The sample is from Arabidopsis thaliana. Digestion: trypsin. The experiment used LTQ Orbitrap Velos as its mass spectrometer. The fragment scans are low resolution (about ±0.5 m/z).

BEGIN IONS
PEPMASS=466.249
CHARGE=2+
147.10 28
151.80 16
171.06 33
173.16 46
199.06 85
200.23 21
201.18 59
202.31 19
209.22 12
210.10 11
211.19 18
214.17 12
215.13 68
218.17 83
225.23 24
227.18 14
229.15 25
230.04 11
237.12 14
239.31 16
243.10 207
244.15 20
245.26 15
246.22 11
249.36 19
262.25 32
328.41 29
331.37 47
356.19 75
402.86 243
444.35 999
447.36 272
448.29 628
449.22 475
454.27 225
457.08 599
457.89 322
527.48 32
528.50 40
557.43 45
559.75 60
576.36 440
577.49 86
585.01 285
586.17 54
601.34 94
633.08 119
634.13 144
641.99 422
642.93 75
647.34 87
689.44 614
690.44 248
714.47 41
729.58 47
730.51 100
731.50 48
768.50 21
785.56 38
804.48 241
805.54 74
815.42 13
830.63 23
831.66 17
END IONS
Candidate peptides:
1. (+26.02)-TDLNMLAK (moderate)
What each peak is: {"y6": 689.44, "prec-18^2": 457.08, "y5": 576.36, "y6+i": 690.44, "y7^2": 402.86, "y7": 804.48, "b2": 243.10, "b5": 601.34, "y5+i": 577.49, "y2": 218.17, "b3": 356.19, "y7+i": 805.54, "a2": 215.13, "y2-17": 201.18, "y3": 331.37, "b6": 714.47, "b7": 785.56, "y1": 147.10, "b2-18": 225.23, "b7-17": 768.50}